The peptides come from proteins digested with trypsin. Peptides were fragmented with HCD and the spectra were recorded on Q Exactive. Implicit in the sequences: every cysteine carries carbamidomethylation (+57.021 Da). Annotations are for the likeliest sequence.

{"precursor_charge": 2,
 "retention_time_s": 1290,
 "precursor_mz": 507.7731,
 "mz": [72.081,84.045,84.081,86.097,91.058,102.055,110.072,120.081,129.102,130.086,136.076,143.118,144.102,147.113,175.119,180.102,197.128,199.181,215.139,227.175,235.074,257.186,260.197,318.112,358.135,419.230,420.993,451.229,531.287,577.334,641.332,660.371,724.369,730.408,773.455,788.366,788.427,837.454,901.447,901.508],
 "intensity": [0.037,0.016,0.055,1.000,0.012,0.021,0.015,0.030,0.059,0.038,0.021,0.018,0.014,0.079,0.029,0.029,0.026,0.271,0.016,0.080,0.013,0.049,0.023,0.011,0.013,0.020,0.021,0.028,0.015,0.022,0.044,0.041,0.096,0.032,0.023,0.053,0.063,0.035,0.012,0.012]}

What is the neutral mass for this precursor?
1013.532 Da, where the mass equals 2 times (m/z − 1.00728).

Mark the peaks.
  86.097 imm L/I
  199.181 a2
  724.369 y6-64
  227.175 b2
  147.113 y1
  129.102 y1-18
  84.081 imm K-17
  788.366 y6
  641.332 y5
  130.086 y1-17
  837.454 y7-64
  120.081 imm F
  451.229 y7^2
  260.197 y2
  577.334 y5-64
  419.230 y7-64^2
  235.074 int(M[+15.9949]S)
  901.447 y7

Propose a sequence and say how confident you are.
#1 ILM[+15.9949]SM[+15.9949]FLK: confident

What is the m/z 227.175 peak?
The signal at m/z 227.175 corresponds to b2, namely the first 2 residues (IL), charge 1+.

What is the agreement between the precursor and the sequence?
By calculation the m/z is 507.7718, which means an error of +2.6 ppm.

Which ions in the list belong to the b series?
b2.